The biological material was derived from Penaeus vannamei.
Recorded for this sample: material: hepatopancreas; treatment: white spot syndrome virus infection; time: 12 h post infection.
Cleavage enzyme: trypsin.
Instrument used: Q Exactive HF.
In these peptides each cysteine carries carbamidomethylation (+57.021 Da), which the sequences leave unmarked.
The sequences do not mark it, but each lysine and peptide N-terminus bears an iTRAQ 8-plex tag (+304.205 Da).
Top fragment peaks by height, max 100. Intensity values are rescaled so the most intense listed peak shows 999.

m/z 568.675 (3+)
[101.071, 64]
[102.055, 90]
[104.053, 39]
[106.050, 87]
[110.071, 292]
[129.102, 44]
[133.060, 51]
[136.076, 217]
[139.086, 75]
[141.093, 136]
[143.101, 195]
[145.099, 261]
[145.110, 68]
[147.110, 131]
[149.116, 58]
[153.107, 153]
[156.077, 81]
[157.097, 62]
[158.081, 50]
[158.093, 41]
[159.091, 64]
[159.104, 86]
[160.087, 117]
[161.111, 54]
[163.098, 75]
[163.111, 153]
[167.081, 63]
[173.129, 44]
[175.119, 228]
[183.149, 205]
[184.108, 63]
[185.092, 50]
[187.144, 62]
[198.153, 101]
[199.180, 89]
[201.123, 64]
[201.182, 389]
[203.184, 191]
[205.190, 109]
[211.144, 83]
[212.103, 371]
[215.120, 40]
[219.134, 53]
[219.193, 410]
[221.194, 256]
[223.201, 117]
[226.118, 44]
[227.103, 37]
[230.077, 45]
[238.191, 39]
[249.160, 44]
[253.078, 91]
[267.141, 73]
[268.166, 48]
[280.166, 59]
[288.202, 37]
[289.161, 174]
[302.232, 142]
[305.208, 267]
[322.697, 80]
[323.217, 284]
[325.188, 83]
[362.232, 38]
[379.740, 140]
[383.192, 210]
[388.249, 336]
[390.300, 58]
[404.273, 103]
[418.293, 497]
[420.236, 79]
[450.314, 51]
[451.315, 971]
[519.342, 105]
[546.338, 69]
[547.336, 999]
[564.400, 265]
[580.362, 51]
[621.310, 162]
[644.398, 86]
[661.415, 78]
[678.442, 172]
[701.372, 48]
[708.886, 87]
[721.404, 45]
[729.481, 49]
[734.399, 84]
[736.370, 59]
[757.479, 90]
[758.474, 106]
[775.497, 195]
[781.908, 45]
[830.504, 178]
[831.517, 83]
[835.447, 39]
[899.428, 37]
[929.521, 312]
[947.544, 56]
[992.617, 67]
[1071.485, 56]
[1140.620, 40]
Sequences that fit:
- LEPIGDPNLK 0.99
Explained intensity: 37% | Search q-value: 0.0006 | Precursor neutral mass: 1703.003 Da | Residues the ladder does not order: G5-D6
Peaks accounted for: b2 (547.336) | y1 (451.315) | b1 (418.293) | y4^2 (388.249) | b6 (929.521) | y2 (564.400) | int(PIGD) (383.192) | y4 (775.497) | y3 (678.442) | y4-NH3^2 (379.740) | y4-NH3 (758.474) | a2 (519.342) | imm. E (102.055) | b4 (757.479) | b3 (644.398) | int(PNL) (325.188) | y3-NH3 (661.415) | a1 (390.300) | y6 (947.544) | a4 (729.481) | int(PIG) (268.166) | b8 (1140.620)